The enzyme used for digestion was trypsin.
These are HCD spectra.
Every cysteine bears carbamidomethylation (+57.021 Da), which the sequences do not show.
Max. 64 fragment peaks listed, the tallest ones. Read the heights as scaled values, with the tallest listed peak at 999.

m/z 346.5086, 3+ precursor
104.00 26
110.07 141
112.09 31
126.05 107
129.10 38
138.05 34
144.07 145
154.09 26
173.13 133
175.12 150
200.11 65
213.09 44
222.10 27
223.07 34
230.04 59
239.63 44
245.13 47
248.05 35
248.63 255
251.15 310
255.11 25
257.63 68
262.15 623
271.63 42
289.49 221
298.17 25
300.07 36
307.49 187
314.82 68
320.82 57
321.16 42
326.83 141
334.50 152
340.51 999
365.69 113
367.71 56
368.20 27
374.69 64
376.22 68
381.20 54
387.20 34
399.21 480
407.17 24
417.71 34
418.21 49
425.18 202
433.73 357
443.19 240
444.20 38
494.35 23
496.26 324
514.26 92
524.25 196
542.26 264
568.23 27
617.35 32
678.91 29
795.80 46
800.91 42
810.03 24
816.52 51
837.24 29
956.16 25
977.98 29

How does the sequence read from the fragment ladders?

The precursor, m/z 346.5086 with charge state 3+, has neutral mass 1036.504 Da.

The y series is read from the C-terminus and starts from water plus a proton (19.018):
y1 175.12: +156.10 = R
y2 262.15: +87.03 = S
y3 399.21: +137.06 = H
y4 496.26: +97.05 = P
Interval from the last y ion to the full peptide (MH+): 541.25 = an open gap

The b ladder begins at 1.007 (a proton) and is read from the N-terminus:
b 443.19: +442.18 = an open gap
b 542.26: +99.07 = V

The steps fix [442.18 Da]VPHSR, where a mass stands for residues that they leave open.

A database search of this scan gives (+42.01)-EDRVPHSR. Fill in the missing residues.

- (+42.01)-EDR: calculated 442.181, observed 442.18
Calculated mass 1036.505 Da; observed 1036.504 Da.

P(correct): 99%
What each peak is:
- 340.51: prec-H2O^3
- 262.15: y2
- 399.21: y3
- 433.73: y7^2
- 496.26: y4
- 251.15: y6^3
- 542.26: b4
- 248.63: y4^2
- 443.19: b3
- 289.49: y7^3
- 425.18: b3-H2O
- 524.25: b4-H2O
- 175.12: y1
- 144.07: a1
- 110.07: imm(H)
- 514.26: a4
- 376.22: y6^2
- 200.11: y3^2
- 367.71: y6-NH3^2
- 381.20: y3-H2O
- 245.13: y2-NH3
- 239.63: y4-H2O^2
- 213.09: b3-H2O^2
- 271.63: b4^2
- 112.09: imm(R-NH3)
- 222.10: b3^2
- 298.17: y5^2